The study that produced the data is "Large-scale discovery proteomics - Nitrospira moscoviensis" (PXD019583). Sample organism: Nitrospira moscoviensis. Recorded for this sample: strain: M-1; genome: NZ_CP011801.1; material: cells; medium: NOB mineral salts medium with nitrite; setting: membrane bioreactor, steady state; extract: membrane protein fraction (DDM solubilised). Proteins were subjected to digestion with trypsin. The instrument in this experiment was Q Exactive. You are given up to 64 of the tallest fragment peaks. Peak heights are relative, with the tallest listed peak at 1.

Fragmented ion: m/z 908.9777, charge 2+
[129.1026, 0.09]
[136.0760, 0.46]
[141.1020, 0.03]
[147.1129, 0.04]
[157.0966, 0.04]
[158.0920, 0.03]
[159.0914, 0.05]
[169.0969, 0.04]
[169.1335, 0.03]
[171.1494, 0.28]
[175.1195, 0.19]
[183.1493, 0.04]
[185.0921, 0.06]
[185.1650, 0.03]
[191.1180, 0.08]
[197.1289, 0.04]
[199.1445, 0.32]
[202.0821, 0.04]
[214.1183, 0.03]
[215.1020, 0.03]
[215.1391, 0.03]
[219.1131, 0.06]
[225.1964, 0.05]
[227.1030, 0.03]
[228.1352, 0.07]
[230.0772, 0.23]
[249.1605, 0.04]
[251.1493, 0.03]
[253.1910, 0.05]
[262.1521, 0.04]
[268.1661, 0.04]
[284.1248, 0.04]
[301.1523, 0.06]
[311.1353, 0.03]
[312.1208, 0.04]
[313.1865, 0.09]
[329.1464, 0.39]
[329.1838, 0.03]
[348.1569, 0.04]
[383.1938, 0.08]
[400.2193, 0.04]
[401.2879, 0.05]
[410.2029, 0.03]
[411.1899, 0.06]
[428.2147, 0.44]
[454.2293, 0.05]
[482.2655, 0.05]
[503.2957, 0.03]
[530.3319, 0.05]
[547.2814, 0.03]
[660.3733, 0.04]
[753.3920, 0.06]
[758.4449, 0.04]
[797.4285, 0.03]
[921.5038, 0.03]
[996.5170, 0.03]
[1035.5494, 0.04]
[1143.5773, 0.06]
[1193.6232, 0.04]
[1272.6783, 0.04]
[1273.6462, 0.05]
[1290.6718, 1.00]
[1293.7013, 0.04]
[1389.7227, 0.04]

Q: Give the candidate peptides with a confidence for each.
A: VVNDVPSANYVEELLR
Conf.: firm
Not ruled out: none

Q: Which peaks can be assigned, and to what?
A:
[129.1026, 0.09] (?)
[136.0760, 0.46] (Imm-Y)
[141.1020, 0.03] (?)
[147.1129, 0.04] (?)
[157.0966, 0.04] (int PS-CO)
[158.0920, 0.03] (y1-NH3)
[159.0914, 0.05] (?)
[169.0969, 0.04] (?)
[169.1335, 0.03] (int VP-CO)
[171.1494, 0.28] (a2)
[175.1195, 0.19] (y1)
[183.1493, 0.04] (?)
[185.0921, 0.06] (int PS)
[185.1650, 0.03] (?)
[191.1180, 0.08] (?)
[197.1289, 0.04] (int VP)
[199.1445, 0.32] (b2)
[202.0821, 0.04] (int ND-CO)
[214.1183, 0.03] (int VN)
[215.1020, 0.03] (int DV)
[215.1391, 0.03] (?)
[219.1131, 0.06] (?)
[225.1964, 0.05] (?)
[227.1030, 0.03] (?)
[228.1352, 0.07] (?)
[230.0772, 0.23] (int ND)
[249.1605, 0.04] (?)
[251.1493, 0.03] (?)
[253.1910, 0.05] (?)
[262.1521, 0.04] (?)
[268.1661, 0.04] (?)
[284.1248, 0.04] (?)
[301.1523, 0.06] (?)
[311.1353, 0.03] (?)
[312.1208, 0.04] (?)
[313.1865, 0.09] (b3)
[329.1464, 0.39] (int VND)
[329.1838, 0.03] (?)
[348.1569, 0.04] (?)
[383.1938, 0.08] (?)
[400.2193, 0.04] (a4)
[401.2879, 0.05] (y3)
[410.2029, 0.03] (b4-H2O)
[411.1899, 0.06] (b4-NH3)
[428.2147, 0.44] (b4)
[454.2293, 0.05] (?)
[482.2655, 0.05] (?)
[503.2957, 0.03] (?)
[530.3319, 0.05] (y4)
[547.2814, 0.03] (?)
[660.3733, 0.04] (?)
[753.3920, 0.06] (?)
[758.4449, 0.04] (y6)
[797.4285, 0.03] (?)
[921.5038, 0.03] (y7)
[996.5170, 0.03] (?)
[1035.5494, 0.04] (y8)
[1143.5773, 0.06] (?)
[1193.6232, 0.04] (y10)
[1272.6783, 0.04] (?)
[1273.6462, 0.05] (y11-NH3)
[1290.6718, 1.00] (y11)
[1293.7013, 0.04] (?)
[1389.7227, 0.04] (?)

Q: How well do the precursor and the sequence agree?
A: The expected m/z is 908.9756, making the error +2.3 ppm.